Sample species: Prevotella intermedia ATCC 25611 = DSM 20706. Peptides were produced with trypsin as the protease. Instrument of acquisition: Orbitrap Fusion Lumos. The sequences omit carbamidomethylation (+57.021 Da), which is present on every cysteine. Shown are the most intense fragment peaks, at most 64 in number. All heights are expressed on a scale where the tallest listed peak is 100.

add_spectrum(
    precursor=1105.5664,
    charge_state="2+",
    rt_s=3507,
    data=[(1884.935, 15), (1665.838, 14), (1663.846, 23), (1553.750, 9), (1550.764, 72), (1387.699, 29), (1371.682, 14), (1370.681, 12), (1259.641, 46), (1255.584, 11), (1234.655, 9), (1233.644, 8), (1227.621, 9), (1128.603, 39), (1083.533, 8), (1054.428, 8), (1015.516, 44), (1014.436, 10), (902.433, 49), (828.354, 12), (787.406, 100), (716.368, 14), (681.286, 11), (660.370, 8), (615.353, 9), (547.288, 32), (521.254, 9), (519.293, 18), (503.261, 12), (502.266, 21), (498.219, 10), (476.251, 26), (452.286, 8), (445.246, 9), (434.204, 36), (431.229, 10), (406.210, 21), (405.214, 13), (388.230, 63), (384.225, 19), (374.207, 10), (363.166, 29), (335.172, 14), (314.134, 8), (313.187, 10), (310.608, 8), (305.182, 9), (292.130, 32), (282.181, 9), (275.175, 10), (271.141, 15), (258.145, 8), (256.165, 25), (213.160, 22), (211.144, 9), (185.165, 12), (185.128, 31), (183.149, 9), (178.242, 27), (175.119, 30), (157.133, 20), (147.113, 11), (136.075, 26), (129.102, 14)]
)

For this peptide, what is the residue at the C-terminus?
R, arginine.

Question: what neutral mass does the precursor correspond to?
2209.118 Da, where the mass equals 2 times (m/z − 1.00728).

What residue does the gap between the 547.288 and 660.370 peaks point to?
The spacing comes out at 113.082. That corresponds to leucine or isoleucine (L/I), residue mass 113.084.

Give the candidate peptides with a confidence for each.
AIAAGYIYQMLLDANVDNVR
Certainty: 99%

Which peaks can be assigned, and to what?
y1 (175.119), y3 (388.230), y4 (503.261), y6 (716.368), y7 (787.406), y8 (902.433), y9 (1015.516), y10 (1128.603), y11 (1259.641), y12 (1387.699), y13 (1550.764), y14 (1663.846), b2 (185.128), b3 (256.165), b5 (384.225), b6 (547.288), b7 (660.370), y12-NH3 (1370.681), a2 (157.133), a6 (519.293), internal-YQ (292.130), internal-IAAG (313.187), internal-AAGY (363.166), internal-IYQ (405.214), imm(Y) (136.075), y12-NH3 iso1 (1371.682)
Probable co-eluting peptide: LVMPDTSNVLQWFCTDGTK, charge 2, m/z 1106.53; its peaks: y1 (147.113), b2 (213.160), y3 (305.182), y5 (521.254), y6 (681.286), y7 (828.354), y8 (1014.436), y10 (1255.584)